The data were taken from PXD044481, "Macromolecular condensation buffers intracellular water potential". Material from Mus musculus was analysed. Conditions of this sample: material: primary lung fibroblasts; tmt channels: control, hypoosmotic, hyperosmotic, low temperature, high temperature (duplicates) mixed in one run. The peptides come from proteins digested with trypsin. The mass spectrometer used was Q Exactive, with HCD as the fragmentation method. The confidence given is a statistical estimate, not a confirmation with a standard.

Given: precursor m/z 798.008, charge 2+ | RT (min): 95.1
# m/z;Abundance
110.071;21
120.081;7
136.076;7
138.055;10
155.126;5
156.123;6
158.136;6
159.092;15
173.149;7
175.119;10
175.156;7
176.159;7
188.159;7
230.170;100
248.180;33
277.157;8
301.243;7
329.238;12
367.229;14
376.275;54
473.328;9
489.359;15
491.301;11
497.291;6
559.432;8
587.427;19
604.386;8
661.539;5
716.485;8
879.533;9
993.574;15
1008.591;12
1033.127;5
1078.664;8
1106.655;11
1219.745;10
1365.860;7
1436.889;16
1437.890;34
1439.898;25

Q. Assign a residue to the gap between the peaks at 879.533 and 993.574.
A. The residue mass of asparagine (N) is 114.043, which matches the gap of 114.041.

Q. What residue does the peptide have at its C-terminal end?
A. Lysine, K.

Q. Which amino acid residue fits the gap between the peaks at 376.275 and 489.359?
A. The observed gap, 113.084, agrees with the residue mass of leucine or isoleucine (L/I), 113.084.

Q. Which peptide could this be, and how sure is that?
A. [+229.1629]-K[+229.1629]YENILK[+229.1629], probability 0.98

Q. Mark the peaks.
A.
- y1, 376.275
- y2, 489.359
- y4, 716.485
- y6, 1008.591
- b1, 587.427
- b3, 879.533
- b4, 993.574
- b4 2+, 497.291
- b5, 1106.655
- b6, 1219.745
- a1, 559.432
- a5, 1078.664
- immonium Y, 136.076
- intact tag, 230.170